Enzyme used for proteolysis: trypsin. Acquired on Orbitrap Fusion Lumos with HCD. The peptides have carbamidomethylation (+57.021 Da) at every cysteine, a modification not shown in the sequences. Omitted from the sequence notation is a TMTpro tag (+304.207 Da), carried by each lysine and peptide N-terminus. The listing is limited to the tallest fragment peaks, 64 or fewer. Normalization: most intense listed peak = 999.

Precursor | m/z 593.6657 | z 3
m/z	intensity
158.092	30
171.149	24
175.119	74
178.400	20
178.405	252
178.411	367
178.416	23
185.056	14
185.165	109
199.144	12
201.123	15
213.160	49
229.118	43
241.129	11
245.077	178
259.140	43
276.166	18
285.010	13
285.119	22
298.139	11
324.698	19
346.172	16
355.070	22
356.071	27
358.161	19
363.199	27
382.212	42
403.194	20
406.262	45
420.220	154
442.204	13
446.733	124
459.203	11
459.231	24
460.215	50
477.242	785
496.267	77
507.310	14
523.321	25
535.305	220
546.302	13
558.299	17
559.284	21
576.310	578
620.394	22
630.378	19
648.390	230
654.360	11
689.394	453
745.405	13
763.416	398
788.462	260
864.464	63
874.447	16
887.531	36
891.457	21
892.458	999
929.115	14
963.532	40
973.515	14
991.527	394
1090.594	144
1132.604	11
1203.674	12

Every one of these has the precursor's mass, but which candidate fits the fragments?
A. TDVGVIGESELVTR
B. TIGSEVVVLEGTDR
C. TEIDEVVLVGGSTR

TEIDEVVLVGGSTR (C). Ion matches (b and y): 3 for A, 2 for B and 17 for C.

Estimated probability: 0.99
Assigned peaks:
175.119 y1 +R
276.166 y2 +T
363.199 y3 +S
420.220 y4 +G
477.242 y5 +G
576.310 y6 +V
689.394 y7 +L
788.462 y8 +V
887.531 y9 +V
406.262 b1 +T
535.305 b2 +E
648.390 b3 +I
763.416 b4 +D
892.458 b5 +E
991.527 b6 +V
1090.594 b7 +V
1203.674 b8 +L
158.092 y1-NH3
259.140 y2-NH3
346.172 y3-NH3
403.194 y4-NH3
459.231 y5-H2O
460.215 y5-NH3
558.299 y6-H2O
559.284 y6-NH3
630.378 b3-H2O
745.405 b4-H2O
874.447 b5-H2O
973.515 b6-H2O
507.310 a2
620.394 a3
864.464 a5
963.532 a6
171.149 int(VV-CO)
185.165 int(VL-CO)
199.144 int(VV)
201.123 int(ID-CO)
213.160 int(VL)
229.118 int(ID)
245.077 int(DE)
358.161 int(EID)